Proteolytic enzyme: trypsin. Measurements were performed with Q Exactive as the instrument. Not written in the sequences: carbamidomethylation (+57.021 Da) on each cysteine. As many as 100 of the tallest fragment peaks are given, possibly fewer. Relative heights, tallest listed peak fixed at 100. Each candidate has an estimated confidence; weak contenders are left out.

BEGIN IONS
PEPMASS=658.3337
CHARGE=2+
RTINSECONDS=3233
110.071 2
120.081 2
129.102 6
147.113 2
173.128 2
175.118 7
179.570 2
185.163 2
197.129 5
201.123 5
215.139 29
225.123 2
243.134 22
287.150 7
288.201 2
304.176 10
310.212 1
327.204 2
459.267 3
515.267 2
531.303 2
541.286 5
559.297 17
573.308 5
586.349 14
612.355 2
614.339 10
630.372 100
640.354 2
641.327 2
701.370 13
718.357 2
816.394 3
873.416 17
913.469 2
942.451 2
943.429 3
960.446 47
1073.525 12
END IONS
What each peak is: 173.128: int IS-CO, 175.118: y1+, 201.123: int IS, 215.139: a2+, 225.123: b2-H2O+, 243.134: b2+, 288.201: y2+, 459.267: y4+, 573.308: y5+, 701.370: y6+, 816.394: y7+, 873.416: y8+, 943.429: y9-NH3+, 960.446: y9+, 1073.525: y10+
ID: ELISGDQNGNIR (confidence 99%)
Modifications: none
Mass error: +0.0 ppm
Bond coverage: 9 of 11
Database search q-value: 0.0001
Precursor neutral mass: 1314.653 Da